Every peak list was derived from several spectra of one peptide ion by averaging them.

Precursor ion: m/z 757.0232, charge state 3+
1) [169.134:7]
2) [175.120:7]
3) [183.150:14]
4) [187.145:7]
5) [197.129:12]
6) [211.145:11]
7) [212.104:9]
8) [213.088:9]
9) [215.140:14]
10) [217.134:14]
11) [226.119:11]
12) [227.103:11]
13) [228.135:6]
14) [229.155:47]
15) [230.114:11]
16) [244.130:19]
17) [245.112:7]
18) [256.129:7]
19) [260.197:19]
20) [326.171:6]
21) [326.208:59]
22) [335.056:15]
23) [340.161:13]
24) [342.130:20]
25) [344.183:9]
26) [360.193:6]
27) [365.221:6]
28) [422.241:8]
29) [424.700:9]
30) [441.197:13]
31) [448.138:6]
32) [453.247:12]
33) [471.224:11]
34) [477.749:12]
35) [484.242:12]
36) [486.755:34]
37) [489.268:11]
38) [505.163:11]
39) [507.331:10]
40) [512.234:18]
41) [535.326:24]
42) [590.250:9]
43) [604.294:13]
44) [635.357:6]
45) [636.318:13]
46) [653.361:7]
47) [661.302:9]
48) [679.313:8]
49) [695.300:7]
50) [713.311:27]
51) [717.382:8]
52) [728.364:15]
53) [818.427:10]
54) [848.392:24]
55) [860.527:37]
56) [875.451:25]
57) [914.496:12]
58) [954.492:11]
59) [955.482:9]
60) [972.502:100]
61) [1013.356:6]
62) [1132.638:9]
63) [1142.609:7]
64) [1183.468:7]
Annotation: 187.145: a_2, 197.129: b_2-H2O, 215.140: b_2, 256.129: int(PGT), 260.197: y_2, 326.171: b_3-H2O, 344.183: b_3, 477.749: y_9-H2O++, 484.242: b_5-CH4SO, 486.755: y_9++, 489.268: y_4, 604.294: y_5, 717.382: y_6, 728.364: b_7-CH4SO, 818.427: y_7, 875.451: y_8, 954.492: y_9-H2O, 955.482: y_9-NH3, 972.502: y_9, 1142.609: y_11
Best candidate: LTEM[+15.9949]GFPC[+119.0041]IGLPGTIDNDIK 0.80; or LTEMGFP[+15.9949]C[+119.0041]IGLPGTIDNDIK 0.20
Protein: ATP-dependent 6-phosphofructokinase isozyme 1 (pfkA, P0A796) | Protein's organism: Escherichia coli

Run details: Taxonomy: Escherichia coli. MS/MS fragmentation: HCD.